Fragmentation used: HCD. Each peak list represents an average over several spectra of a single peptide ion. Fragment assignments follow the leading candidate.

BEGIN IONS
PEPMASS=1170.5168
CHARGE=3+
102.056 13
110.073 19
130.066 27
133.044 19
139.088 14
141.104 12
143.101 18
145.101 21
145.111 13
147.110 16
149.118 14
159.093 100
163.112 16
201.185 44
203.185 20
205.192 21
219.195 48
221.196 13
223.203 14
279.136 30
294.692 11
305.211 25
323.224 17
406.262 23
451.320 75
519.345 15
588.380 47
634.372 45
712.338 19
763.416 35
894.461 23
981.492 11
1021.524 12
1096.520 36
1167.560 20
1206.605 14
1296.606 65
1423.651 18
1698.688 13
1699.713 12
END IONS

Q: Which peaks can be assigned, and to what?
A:
* 159.093 = immonium W
* 451.320 = y1
* 1296.606 = b9
* 588.380 = y2
* 634.372 = b3
* 1096.520 = b7
* 763.416 = b4
* 305.211 = tag ion
* 406.262 = b1
* 894.461 = b5
* 1167.560 = b8
* 133.044 = immonium C(cam)
* 110.073 = immonium H
* 712.338 = y9 2+
* 1423.651 = y9
* 519.345 = b2
* 1206.605 = y7
* 102.056 = immonium E
* 1021.524 = y5
* 294.692 = y2 2+
* 981.492 = b6

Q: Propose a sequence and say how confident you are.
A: (+304.21)-TLDEMSDAEWESLC(+57.02)DGC(+57.02)GQC(+57.02)C(+57.02)LHK(+304.21)
How sure: 99%
Also possible: -

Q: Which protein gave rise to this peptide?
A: UPF0260 protein YcgN (ycgN, P0A8L5), residues 16 to 39.

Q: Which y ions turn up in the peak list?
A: y1, y2, y5, y7 and y9.

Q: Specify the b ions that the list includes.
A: b1, b2, b3, b4, b5, b6, b7, b8 and b9.